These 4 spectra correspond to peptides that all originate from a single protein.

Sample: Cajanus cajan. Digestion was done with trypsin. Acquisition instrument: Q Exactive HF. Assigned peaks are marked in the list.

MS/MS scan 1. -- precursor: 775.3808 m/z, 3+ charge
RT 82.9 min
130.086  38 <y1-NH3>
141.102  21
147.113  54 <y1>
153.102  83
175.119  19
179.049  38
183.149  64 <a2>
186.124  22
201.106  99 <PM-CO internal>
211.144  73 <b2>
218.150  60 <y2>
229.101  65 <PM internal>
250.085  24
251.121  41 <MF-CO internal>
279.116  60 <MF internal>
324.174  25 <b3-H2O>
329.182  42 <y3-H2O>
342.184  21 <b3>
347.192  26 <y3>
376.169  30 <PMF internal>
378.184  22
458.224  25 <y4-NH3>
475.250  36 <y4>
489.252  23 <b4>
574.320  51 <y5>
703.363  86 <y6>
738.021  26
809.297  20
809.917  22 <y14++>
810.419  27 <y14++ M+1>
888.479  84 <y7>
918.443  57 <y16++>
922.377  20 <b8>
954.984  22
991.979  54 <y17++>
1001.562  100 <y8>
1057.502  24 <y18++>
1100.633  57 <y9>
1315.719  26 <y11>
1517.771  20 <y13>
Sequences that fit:
1) LPMFGC[+57.0215]TDSSQVLK[+57.0215]EVQEAK (0.90)

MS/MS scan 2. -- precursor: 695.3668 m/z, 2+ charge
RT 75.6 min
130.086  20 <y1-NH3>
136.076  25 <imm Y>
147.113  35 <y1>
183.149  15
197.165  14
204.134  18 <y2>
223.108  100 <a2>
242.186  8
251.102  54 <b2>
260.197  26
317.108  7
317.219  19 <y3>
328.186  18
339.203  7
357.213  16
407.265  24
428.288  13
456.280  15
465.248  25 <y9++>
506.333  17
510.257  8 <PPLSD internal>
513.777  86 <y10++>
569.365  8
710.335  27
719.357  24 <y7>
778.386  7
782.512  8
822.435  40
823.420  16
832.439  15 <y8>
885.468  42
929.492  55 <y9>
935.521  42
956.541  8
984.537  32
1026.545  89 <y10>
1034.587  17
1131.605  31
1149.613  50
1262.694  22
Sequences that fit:
1) SYLPPLSDAELGK (0.99)

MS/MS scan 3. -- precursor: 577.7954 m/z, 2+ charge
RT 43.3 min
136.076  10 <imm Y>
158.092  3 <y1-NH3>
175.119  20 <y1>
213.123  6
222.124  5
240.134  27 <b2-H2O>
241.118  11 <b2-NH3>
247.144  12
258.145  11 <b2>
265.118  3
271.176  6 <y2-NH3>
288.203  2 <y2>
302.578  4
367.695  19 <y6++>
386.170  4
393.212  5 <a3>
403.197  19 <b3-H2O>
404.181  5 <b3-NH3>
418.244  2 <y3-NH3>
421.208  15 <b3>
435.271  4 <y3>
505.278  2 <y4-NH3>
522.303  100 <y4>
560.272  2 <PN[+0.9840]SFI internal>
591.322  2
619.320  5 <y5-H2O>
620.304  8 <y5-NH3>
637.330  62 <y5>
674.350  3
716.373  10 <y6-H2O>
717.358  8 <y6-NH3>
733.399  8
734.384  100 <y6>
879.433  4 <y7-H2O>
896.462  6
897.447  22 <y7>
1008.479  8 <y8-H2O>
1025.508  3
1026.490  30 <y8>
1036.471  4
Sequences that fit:
1) KEYPN[+0.9840]SFIR (0.99)

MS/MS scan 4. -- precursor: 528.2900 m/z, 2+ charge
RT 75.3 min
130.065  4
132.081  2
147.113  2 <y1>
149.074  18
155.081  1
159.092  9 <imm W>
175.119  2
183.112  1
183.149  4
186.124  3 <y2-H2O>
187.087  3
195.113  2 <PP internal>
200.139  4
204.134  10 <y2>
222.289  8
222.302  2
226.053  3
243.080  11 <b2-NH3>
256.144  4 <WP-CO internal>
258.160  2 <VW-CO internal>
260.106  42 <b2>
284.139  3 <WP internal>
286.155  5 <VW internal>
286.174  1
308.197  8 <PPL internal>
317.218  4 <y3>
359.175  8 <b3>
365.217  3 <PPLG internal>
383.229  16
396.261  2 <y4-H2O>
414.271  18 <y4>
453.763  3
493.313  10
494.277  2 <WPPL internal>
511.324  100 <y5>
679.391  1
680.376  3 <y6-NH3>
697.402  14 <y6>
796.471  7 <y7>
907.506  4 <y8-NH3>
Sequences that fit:
1) MQVWPPLGK (0.99)

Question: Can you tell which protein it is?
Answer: Ribulose bisphosphate carboxylase small subunit, chloroplastic (RBCS, A0A151T097).

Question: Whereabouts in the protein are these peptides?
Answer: MQVWPPLGK (56-64), SYLPPLSDAELGK (71-83), LPMFGCTDSSQVLKEVQEAK (127-146), KEYPNSFIR (147-155).

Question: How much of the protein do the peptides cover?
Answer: That is 51 of 178 residues, so 29%.